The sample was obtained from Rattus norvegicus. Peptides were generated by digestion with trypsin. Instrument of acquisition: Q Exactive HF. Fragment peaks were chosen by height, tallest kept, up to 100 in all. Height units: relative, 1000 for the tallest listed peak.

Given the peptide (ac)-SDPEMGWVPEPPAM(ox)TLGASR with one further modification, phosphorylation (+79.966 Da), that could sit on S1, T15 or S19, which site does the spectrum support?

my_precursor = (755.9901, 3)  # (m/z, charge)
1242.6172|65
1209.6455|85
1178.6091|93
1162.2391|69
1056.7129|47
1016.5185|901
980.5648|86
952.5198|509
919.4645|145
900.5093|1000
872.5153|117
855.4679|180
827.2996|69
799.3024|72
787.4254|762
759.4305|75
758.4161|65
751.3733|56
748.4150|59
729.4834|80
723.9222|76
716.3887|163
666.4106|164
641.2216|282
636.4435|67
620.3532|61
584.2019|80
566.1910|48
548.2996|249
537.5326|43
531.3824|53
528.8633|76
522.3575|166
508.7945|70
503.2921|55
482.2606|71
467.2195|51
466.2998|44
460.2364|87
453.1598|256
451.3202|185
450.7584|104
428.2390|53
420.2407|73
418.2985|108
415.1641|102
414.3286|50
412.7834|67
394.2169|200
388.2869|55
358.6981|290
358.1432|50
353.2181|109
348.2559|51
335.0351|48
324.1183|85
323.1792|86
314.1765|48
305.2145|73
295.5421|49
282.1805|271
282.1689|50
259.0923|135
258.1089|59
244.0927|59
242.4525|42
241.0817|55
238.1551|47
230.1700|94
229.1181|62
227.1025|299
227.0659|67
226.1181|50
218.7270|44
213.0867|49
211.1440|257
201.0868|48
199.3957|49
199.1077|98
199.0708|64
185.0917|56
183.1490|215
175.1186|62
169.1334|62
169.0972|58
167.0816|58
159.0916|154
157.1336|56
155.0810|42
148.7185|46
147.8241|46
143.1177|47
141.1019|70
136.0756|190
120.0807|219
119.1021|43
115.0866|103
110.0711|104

The modification is assigned to S1: (ac)-S(ph)DPEMGWVPEPPAM(ox)TLGASR. y9 2+ at 460.2364, y9 at 919.4645 and y10 at 1016.5185 can be explained by S1 but not by T15. The observation of y9 2+ at 460.2364, y9 at 919.4645 and y10 at 1016.5185 is consistent with S1 and inconsistent with S19.

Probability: 99%
Matched peaks: 175.1186 (y1) | 503.2921 (y5) | 751.3733 (y7) | 919.4645 (y9) | 460.2364 (y9 2+) | 1016.5185 (y10) | 1242.6172 (y12) | 758.4161 (y8-CH4SO) | 855.4679 (y9-CH4SO) | 428.2390 (y9-CH4SO 2+) | 952.5198 (y10-CH4SO) | 1178.6091 (y12-CH4SO) | 227.0659 (b2-H3PO4) | 324.1183 (b3-H3PO4) | 453.1598 (b4-H3PO4) | 584.2019 (b5-H3PO4) | 641.2216 (b6-H3PO4) | 827.2996 (b7-H3PO4) | 159.0916 (W immonium)